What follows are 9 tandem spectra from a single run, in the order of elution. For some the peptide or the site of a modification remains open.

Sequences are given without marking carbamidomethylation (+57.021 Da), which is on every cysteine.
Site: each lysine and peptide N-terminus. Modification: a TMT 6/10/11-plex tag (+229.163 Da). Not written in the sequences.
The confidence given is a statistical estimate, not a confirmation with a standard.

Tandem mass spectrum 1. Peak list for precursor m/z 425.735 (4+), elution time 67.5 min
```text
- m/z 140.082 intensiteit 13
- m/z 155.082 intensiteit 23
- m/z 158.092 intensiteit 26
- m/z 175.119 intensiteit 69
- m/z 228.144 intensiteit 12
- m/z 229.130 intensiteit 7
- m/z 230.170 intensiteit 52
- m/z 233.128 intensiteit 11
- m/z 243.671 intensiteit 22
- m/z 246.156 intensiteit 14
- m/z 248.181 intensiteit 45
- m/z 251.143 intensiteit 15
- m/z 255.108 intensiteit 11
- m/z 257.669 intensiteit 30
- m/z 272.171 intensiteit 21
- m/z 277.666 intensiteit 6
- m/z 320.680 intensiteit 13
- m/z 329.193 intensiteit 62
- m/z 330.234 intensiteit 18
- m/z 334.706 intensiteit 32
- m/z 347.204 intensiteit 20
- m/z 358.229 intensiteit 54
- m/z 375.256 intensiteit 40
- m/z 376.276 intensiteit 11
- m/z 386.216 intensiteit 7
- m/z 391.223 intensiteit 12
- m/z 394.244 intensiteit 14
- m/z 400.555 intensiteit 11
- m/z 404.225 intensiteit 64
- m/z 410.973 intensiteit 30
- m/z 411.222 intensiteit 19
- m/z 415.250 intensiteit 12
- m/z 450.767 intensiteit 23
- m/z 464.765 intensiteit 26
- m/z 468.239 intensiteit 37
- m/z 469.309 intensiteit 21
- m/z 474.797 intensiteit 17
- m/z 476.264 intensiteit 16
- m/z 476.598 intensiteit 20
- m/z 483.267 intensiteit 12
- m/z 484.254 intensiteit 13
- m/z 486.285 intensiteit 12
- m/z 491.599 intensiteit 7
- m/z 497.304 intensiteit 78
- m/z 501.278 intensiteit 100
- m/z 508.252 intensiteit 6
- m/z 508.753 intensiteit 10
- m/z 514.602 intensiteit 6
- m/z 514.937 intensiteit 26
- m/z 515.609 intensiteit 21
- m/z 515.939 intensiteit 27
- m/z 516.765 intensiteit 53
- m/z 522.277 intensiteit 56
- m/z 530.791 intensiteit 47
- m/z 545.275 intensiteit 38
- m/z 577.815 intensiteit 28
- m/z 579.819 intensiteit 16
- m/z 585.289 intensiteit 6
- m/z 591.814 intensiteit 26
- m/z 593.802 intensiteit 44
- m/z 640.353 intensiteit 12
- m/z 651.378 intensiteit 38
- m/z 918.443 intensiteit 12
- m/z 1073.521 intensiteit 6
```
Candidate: QRPGPYDRPGTAR
Assignment confidence: 99%
Alternative assignments: n/a
Mods: only the fixed ones
Formula: C70[13C]4H119N24[15N]O21
Intensity explained: 66%
Neutral mass: 1698.911 Da
Specificity: one end was not made by the enzyme
Order not shown by the fragments: none
Assigned peaks: 155.082 internal-PG; 158.092 y1-NH3; 175.119 y1; 228.144 y2-H2O; 229.130 y2-NH3; 230.170 cleaved tag; 246.156 y2; 251.143 y5^2+; 257.669 b2^2+; 320.680 y6-NH3^2+; 329.193 y6^2+; 330.234 a1; 334.706 b4^2+; 347.204 y3; 358.229 b1; 386.216 y4-H2O; 400.555 b8^3+; 404.225 y4; 464.765 b6^2+; 468.239 y8^2+; 483.267 y5-H2O; 484.254 y5-NH3; 497.304 b2-NH3; 501.278 y5; 508.252 y9-NH3^2+; 516.765 y9^2+; 522.277 b7^2+; 545.275 y10^2+; 585.289 y11-NH3^2+; 591.814 b8-NH3^2+; 593.802 y11^2+; 640.353 y6-NH3; 651.378 b4-NH3; 918.443 y8-NH3

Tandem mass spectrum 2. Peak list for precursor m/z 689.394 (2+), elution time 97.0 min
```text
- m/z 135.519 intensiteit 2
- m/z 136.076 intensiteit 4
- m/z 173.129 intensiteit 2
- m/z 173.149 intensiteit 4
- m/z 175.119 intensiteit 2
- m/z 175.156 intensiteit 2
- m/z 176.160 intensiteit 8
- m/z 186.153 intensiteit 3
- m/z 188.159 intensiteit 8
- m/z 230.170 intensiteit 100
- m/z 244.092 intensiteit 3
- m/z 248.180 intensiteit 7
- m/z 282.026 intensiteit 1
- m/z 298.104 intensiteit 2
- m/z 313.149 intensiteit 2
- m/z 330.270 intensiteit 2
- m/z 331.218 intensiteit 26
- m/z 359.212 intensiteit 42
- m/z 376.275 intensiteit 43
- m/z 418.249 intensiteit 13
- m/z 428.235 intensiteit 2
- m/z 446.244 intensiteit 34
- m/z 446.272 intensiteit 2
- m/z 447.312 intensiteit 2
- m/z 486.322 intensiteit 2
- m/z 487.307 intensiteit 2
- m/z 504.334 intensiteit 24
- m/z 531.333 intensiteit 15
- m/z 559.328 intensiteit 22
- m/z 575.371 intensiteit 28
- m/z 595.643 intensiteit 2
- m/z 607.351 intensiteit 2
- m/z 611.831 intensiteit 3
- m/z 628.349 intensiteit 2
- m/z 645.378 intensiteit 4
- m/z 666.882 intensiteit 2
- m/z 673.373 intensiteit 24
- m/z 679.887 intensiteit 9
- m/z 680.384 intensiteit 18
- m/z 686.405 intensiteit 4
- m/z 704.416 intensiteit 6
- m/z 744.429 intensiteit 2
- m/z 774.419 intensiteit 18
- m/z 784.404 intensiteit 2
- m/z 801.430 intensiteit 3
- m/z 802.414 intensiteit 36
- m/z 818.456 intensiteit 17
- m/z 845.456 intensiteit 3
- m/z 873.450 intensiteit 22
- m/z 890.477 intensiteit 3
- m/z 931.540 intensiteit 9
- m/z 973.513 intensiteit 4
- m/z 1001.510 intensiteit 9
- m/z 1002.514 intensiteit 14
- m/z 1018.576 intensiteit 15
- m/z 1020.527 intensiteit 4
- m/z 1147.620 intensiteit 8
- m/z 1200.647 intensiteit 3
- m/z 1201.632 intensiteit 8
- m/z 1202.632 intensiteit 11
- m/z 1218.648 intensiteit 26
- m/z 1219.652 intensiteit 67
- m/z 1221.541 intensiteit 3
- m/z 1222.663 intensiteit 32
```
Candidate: ESLNEAQK with an M+1 precursor
Assignment confidence: 99%
Alternative assignments: n/a
Mods: only the fixed ones
Formula: C53[13C]8H103N13[15N]2O20
Intensity explained: 72%
Neutral mass: 1376.773 Da (M+1 peak)
Order not shown by the fragments: none
Assigned peaks: 230.170 cleaved tag; 244.092 internal-NE; 331.218 a1; 359.212 b1; 376.275 y1; 418.249 a2; 428.235 b2-H2O; 446.244 b2; 486.322 y2-H2O; 487.307 y2-NH3; 504.334 y2; 531.333 a3; 559.328 b3; 575.371 y3; 645.378 a4; 673.373 b4; 679.887 precursor-H2O^2+; 680.384 precursor-NH3^2+; 686.405 y4-H2O; 704.416 y4; 774.419 a5; 784.404 b5-H2O; 801.430 y5-NH3; 802.414 b5; 818.456 y5; 845.456 a6; 873.450 b6; 931.540 y6; 973.513 a7; 1001.510 b7; 1002.514 b7 isotope; 1018.576 y7

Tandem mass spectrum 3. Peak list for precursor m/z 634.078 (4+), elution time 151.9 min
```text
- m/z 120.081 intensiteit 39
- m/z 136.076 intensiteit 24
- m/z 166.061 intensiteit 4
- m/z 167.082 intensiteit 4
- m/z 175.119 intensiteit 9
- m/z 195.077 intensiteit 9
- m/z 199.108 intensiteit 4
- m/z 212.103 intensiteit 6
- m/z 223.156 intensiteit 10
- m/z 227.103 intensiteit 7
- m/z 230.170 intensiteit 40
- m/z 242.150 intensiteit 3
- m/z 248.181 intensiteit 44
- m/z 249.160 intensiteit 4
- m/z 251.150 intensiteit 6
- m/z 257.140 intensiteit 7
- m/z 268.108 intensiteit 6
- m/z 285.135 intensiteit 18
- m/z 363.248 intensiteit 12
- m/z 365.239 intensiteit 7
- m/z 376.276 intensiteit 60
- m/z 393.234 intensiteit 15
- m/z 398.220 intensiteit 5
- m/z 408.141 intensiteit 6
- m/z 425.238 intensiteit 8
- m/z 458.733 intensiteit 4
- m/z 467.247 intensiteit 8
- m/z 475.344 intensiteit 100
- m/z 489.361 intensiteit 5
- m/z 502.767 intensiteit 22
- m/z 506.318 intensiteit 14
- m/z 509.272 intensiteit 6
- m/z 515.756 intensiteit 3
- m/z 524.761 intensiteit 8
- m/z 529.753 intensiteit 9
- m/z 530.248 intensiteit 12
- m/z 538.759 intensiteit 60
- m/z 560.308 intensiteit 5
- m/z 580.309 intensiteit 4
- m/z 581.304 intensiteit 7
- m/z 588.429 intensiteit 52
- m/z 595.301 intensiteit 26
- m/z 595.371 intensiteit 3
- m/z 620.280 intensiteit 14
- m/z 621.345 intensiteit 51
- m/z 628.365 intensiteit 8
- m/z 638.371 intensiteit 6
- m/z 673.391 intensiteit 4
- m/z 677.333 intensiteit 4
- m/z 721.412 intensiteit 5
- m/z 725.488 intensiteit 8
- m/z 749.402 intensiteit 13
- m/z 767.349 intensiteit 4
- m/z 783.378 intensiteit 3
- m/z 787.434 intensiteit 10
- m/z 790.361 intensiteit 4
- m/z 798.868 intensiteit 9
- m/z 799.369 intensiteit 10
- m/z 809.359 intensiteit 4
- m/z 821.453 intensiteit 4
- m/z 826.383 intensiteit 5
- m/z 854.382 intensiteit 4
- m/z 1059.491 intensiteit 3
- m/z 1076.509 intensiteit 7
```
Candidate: YLDQM(ox)EDLYEDFHIVK with an M+1 precursor
Assignment confidence: 90%
Alternative assignments: n/a
Mods: oxidation on M5
Formula: C110[13C]8H176N22[15N]2O35S
Intensity explained: 59%
Neutral mass: 2532.283 Da (M+1 peak)
Order not shown by the fragments: M5-F12
Assigned peaks: 120.081 immonium F; 136.076 immonium Y; 223.156 internal-HI-CO; 230.170 cleaved tag; 251.150 internal-HI; 257.140 internal-FH-CO; 285.135 internal-FH; 363.248 y4^2+; 365.239 a1; 376.276 y1; 393.234 b1; 398.220 internal-FHI; 408.141 internal-YED; 475.344 y2; 506.318 b2; 588.429 y3; 595.301 y12^3+; 621.345 b3; 721.412 a4; 725.488 y4; 749.402 b4; 1076.509 b7-CH4SO

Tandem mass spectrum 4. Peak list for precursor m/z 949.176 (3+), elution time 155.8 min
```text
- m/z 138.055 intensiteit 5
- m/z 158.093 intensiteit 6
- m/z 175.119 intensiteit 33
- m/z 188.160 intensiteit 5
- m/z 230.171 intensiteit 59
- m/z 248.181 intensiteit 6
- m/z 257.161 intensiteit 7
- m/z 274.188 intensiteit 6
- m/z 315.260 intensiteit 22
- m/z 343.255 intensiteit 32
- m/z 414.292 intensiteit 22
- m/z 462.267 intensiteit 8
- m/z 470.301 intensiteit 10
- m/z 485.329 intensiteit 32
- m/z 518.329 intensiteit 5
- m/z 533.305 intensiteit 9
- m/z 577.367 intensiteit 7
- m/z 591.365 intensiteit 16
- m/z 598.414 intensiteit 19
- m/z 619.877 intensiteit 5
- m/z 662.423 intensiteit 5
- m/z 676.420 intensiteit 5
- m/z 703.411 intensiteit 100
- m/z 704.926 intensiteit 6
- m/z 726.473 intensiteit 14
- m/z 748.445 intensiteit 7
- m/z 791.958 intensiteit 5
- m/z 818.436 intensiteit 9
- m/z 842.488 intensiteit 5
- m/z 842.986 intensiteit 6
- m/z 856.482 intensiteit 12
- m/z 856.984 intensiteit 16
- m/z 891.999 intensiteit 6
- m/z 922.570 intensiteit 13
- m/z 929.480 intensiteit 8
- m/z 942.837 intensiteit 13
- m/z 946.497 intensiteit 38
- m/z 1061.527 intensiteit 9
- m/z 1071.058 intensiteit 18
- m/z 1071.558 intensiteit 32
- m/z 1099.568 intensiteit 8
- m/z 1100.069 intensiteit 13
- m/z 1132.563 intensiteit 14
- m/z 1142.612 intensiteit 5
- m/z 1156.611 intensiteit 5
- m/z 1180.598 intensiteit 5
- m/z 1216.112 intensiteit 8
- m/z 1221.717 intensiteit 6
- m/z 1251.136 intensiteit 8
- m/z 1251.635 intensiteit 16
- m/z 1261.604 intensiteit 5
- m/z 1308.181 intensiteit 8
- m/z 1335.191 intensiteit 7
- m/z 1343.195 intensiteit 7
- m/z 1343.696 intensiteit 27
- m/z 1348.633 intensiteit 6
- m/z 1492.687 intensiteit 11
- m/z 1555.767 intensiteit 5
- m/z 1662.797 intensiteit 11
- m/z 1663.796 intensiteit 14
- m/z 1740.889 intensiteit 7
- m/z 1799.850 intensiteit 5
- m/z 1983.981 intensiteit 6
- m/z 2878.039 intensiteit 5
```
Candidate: LAALQGRLEGLGSSEADQDGLASTVR with an M+2 precursor
Assignment confidence: 99%
Alternative assignments: n/a
Mods: only the fixed ones
Formula: C116[13C]4H204N35[15N]O43
Intensity explained: 84%
Neutral mass: 2844.506 Da (M+2 peak)
Order not shown by the fragments: G6-R7, L8-E9, S23-T24
Assigned peaks: 158.093 y1-NH3; 175.119 y1; 230.171 cleaved tag; 257.161 y2-NH3; 274.188 y2; 315.260 a1; 343.255 b1; 414.292 b2; 462.267 y4; 470.301 b7^2+; 485.329 b3; 518.329 b8-NH3^2+; 533.305 y5; 591.365 b9^2+; 598.414 b4; 619.877 b10^2+; 676.420 b11^2+; 703.411 y7; 704.926 b12^2+; 726.473 b5; 748.445 b13^2+; 791.958 b14^2+; 818.436 y8; 856.482 b15^2+; 856.984 b15^2+ isotope; 891.999 b16^2+; 922.570 b7-NH3; 942.837 precursor-NH3^3+; 946.497 y9; 1061.527 y10; 1071.058 b19^2+; 1071.558 b19^2+ isotope; 1099.568 b20^2+; 1100.069 b20^2+ isotope; 1132.563 y11; 1221.717 b10-NH3; 1251.136 y25^2+; 1251.635 y25^2+ isotope; 1261.604 y12; 1335.191 b25^2+; 1348.633 y13; 1492.687 y15; 1662.797 y17; 1663.796 y17 isotope

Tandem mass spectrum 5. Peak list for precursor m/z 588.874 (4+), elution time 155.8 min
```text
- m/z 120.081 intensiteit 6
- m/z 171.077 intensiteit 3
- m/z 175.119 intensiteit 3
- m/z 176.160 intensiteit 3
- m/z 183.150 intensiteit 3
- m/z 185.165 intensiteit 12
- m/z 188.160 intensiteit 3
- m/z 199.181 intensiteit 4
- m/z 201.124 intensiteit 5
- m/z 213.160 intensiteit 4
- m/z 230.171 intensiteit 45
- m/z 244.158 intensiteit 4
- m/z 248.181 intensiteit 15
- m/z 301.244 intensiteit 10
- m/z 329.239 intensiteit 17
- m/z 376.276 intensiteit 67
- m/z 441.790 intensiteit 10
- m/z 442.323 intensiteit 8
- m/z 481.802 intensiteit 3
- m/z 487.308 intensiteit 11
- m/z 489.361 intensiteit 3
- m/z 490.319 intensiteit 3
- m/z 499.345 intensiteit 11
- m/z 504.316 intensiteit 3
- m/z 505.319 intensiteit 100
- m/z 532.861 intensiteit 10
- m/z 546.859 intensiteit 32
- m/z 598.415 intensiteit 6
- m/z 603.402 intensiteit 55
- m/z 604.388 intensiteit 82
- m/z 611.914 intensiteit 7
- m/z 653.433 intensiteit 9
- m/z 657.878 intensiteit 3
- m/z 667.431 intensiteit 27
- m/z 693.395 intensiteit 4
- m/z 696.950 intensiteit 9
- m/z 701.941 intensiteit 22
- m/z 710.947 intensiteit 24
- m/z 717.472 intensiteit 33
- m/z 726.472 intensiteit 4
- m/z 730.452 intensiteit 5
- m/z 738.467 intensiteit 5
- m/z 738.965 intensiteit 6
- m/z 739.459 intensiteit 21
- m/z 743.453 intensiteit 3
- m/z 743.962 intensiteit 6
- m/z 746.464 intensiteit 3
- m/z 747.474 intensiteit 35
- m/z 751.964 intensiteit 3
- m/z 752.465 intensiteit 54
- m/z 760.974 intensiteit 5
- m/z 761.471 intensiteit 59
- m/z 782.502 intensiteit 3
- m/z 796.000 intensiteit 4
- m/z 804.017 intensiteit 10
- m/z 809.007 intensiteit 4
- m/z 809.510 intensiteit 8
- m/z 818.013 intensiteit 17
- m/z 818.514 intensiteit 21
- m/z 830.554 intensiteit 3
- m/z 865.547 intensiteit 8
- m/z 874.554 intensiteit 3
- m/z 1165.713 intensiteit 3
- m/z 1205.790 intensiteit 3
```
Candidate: VLGVQRPLLQSTIIVEK with an M+1 precursor
Assignment confidence: 99%
Alternative assignments: n/a
Mods: only the fixed ones
Formula: C102[13C]8H193N25[15N]2O28
Intensity explained: 79%
Neutral mass: 2351.467 Da (M+1 peak)
Order not shown by the fragments: none
Assigned peaks: 185.165 internal-IV-CO; 213.160 internal-IV; 230.171 cleaved tag; 244.158 y2-H2O^2+; 301.244 a1; 329.239 b1; 376.276 y1; 441.790 b6^2+; 442.323 b2; 481.802 b7-NH3^2+; 487.308 y2-H2O; 490.319 b7^2+; 499.345 b3; 505.319 y2; 546.859 b8^2+; 598.415 b4; 603.402 b9^2+; 604.388 y3; 667.431 b10^2+; 701.941 b11-H2O^2+; 710.947 b11^2+; 717.472 y4; 726.472 b5; 752.465 b12-H2O^2+; 761.471 b12^2+; 809.007 b13-H2O^2+; 809.510 b13-H2O^2+ isotope; 818.013 b13^2+; 818.514 b13^2+ isotope; 830.554 y5; 865.547 b6-NH3; 874.554 b14^2+; 1205.790 b9

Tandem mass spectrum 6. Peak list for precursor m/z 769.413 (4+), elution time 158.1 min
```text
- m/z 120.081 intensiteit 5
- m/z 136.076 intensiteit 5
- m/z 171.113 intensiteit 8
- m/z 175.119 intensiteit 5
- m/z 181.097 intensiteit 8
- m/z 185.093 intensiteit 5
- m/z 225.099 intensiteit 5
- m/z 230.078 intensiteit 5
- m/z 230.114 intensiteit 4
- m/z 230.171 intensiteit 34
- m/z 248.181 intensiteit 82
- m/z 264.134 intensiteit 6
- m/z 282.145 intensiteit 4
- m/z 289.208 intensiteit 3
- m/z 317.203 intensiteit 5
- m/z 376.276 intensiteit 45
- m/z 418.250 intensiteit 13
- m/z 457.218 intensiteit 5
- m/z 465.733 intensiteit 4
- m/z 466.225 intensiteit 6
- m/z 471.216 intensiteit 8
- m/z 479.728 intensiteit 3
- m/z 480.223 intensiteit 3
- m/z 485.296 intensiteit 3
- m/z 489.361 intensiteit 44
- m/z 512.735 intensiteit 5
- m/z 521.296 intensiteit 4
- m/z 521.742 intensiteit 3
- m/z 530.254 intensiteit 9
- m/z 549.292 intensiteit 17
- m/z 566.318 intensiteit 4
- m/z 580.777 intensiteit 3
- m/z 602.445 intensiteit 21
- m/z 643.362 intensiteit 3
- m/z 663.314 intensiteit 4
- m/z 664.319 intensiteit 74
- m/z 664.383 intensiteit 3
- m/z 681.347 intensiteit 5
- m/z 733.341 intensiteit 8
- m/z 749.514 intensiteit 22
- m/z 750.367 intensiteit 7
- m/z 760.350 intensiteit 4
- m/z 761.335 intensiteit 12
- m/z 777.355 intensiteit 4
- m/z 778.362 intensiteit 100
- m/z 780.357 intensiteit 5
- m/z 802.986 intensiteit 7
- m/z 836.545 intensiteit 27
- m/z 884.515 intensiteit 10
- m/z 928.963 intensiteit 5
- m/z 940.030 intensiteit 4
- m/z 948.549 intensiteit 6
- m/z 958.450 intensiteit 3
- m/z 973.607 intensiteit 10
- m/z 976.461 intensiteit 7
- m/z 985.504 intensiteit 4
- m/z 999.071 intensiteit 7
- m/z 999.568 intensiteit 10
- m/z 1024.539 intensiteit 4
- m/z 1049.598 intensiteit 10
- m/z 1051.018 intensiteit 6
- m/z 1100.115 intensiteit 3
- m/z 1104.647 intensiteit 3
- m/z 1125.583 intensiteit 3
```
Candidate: STMDNPTTTQYASLMHSFILKAR with an M+3 precursor
Assignment confidence: 90%
Alternative assignments: n/a
Mods: only the fixed ones
Formula: C129[13C]8H221N33[15N]2O40S2
Intensity explained: 40%
Neutral mass: 3073.623 Da (M+3 peak)
Order not shown by the fragments: P6-T7, T8-A22
Assigned peaks: 120.081 immonium F; 136.076 immonium Y; 175.119 y1; 230.171 cleaved tag; 289.208 a1; 317.203 b1; 418.250 b2; 521.296 a3; 549.292 b3; 664.319 b4; 750.367 a5; 760.350 b5-H2O; 761.335 b5-NH3; 778.362 b5; 958.450 b7-H2O; 976.461 b7; 1024.539 precursor^3+

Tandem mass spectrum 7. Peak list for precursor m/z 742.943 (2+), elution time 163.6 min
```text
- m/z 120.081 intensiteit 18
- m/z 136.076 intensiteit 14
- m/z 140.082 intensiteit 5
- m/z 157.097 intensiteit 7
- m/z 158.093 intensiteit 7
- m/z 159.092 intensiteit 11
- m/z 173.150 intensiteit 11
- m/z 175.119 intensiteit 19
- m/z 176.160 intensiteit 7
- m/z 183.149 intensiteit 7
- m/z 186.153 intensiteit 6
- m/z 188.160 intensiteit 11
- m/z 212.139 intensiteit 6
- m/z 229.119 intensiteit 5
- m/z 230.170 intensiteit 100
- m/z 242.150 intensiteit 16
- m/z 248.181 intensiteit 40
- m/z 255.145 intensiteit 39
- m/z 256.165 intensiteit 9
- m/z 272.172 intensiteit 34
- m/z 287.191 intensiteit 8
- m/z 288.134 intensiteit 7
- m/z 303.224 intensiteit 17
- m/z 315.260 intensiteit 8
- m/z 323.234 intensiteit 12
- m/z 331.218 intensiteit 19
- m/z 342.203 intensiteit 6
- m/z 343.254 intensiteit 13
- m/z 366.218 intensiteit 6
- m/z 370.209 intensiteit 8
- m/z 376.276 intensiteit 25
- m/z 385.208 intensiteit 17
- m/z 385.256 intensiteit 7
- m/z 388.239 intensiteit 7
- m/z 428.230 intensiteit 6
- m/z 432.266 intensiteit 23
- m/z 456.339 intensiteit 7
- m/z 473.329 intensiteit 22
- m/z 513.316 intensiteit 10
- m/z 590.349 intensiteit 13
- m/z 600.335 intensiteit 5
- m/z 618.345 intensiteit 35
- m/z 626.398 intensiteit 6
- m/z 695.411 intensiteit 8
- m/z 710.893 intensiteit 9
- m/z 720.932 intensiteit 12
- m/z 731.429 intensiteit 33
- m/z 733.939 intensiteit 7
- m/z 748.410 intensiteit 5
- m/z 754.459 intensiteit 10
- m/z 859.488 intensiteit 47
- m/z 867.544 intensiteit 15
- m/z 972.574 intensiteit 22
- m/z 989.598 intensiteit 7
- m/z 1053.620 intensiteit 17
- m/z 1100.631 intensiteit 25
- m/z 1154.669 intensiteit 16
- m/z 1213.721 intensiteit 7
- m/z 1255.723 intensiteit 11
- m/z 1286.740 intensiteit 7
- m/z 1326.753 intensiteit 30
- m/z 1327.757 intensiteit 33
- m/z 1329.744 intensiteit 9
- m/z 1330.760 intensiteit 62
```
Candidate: TTWLQLQIPR
Assignment confidence: 99%
Alternative assignments: n/a
Mods: only the fixed ones
Formula: C66[13C]4H114N17[15N]O17
Intensity explained: 55%
Neutral mass: 1483.871 Da
Specificity: one end was not made by the enzyme
Order not shown by the fragments: none
Assigned peaks: 158.093 y1-NH3; 159.092 immonium W; 175.119 y1; 230.170 cleaved tag; 242.150 internal-LQ; 255.145 y2-NH3; 272.172 y2; 288.134 internal-TW; 303.224 a1; 331.218 b1; 370.209 internal-QLQ; 385.256 y3; 428.230 internal-WLQ; 432.266 b2; 513.316 y4; 590.349 a3; 600.335 b3-H2O; 618.345 b3; 626.398 y5; 731.429 b4; 733.939 precursor-H2O^2+; 754.459 y6; 859.488 b5; 867.544 y7; 972.574 b6; 1053.620 y8; 1100.631 b7; 1154.669 y9; 1213.721 b8

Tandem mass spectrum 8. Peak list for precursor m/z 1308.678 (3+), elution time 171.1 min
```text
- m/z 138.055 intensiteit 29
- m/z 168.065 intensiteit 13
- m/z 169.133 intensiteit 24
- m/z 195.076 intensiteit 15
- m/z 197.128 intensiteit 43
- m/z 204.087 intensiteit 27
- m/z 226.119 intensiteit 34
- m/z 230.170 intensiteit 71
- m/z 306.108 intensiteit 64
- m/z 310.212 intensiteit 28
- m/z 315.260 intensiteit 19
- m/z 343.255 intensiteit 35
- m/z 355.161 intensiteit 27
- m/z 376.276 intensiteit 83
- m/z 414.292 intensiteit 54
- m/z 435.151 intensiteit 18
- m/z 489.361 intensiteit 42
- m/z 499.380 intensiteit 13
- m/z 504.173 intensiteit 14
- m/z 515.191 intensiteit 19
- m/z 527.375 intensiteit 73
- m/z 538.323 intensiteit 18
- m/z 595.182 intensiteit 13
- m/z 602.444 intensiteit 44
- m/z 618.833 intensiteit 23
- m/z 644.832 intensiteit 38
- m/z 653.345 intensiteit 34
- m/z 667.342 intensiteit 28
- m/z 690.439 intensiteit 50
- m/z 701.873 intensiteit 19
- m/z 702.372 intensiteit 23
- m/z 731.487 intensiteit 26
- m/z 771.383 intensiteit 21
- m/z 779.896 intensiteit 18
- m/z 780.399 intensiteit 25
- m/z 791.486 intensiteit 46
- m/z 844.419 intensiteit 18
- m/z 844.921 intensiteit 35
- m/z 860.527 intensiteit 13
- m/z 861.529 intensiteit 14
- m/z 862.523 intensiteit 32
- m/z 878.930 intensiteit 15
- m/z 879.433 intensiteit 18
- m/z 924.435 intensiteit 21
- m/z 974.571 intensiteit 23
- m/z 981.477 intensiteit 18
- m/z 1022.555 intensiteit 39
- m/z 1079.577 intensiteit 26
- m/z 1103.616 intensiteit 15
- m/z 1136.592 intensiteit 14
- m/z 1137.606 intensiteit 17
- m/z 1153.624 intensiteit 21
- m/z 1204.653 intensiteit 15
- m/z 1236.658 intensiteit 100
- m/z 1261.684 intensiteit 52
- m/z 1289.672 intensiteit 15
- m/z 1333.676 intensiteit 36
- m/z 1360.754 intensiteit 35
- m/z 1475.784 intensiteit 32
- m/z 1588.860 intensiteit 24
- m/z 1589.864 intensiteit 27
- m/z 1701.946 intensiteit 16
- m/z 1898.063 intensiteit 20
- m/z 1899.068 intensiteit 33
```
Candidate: LALYTACGGM(ox)NPQECLPVILDVGTENEELLK with an M+2 precursor
Assignment confidence: 80%
Alternative assignments: LALYTACGGMNP(ox)QECLPVILDVGTENEELLK with an M+2 precursor (confidence 10%)
These differ only in where the modification sits.
Neutral mass: 3923.012 Da (M+2 peak)
Assigned peaks under the best match: 169.133 internal-PV-CO; 197.128 internal-PV; 226.119 internal-PQ; 230.170 cleaved tag; 310.212 internal-LPV; 315.260 a1; 343.255 b1; 355.161 internal-PQE; 376.276 y1; 414.292 b2; 489.361 y2; 499.380 a3; 515.191 internal-PQEC; 527.375 b3; 538.323 internal-PVILD; 602.444 y3; 690.439 b4; 731.487 y4; 791.486 b5; 860.527 y5; 861.529 y5 isotope; 862.523 b6; 974.571 y6; 1022.555 b7; 1079.577 b8; 1103.616 y7; 1136.592 b9; 1204.653 y8; 1261.684 y9; 1333.676 b11-CH4SO; 1360.754 y10; 1475.784 y11; 1588.860 y12; 1589.864 y12 isotope; 1701.946 y13; 1898.063 y15; 1899.068 y15 isotope

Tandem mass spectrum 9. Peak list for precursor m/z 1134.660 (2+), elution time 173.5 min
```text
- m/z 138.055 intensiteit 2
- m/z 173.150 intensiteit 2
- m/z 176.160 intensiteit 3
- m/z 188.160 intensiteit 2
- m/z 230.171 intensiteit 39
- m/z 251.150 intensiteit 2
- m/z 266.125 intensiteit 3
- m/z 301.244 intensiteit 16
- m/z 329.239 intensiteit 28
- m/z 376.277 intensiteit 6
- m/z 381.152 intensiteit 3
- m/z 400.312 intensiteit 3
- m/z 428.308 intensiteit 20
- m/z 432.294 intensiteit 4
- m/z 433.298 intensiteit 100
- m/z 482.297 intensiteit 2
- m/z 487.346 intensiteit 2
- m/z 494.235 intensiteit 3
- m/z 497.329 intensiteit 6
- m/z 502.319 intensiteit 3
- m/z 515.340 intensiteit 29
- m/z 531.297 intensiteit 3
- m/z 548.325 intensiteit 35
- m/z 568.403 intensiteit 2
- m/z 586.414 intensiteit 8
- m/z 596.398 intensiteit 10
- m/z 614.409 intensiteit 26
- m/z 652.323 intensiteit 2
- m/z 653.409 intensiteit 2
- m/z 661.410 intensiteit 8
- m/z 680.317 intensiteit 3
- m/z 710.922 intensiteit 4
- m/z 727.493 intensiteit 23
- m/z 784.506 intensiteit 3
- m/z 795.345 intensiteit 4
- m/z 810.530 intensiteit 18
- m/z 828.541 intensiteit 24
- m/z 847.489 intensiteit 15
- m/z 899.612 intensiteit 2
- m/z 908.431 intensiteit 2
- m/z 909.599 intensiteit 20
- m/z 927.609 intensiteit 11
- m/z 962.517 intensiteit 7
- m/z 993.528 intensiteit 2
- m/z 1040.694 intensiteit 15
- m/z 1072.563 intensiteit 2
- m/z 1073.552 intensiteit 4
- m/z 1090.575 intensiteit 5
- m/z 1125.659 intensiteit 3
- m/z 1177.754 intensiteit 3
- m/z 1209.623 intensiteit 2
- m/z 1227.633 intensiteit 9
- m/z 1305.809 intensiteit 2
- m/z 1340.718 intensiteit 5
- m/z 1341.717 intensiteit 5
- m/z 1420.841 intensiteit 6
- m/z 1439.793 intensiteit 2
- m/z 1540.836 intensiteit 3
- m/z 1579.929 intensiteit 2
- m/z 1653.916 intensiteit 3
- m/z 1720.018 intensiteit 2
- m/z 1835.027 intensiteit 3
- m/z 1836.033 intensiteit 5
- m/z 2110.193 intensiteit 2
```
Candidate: VVSVLTVVH(ox)QDWLNGK
Assignment confidence: 50%
Alternative assignments: VVSVLTVVHQDW(ox)LNGK (confidence 15%)
These differ only in where the modification sits.
Neutral mass: 2267.305 Da
Assigned peaks under the best match: 230.171 cleaved tag; 301.244 a1; 329.239 b1; 376.277 y1; 400.312 a2; 428.308 b2; 433.298 y2; 487.346 a3; 497.329 b3-H2O; 515.340 b3; 586.414 a4; 596.398 b4-H2O; 614.409 b4; 727.493 b5; 810.530 b6-H2O; 828.541 b6; 899.612 a7; 909.599 b7-H2O; 927.609 b7; 1072.563 y7-NH3; 1125.659 precursor-H2O^2+; 1341.717 y9; 1836.033 b14

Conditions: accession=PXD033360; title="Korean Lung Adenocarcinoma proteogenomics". This one is from Homo sapiens. Sample conditions: material: lung tissue; clinical group: never-smoker lung adenocarcinoma without EGFR or ALK alteration; extract: tryptic peptides, high-pH reversed-phase fraction, global proteome; fraction: 24. Protein cleavage by trypsin. Setup: Q Exactive, HCD.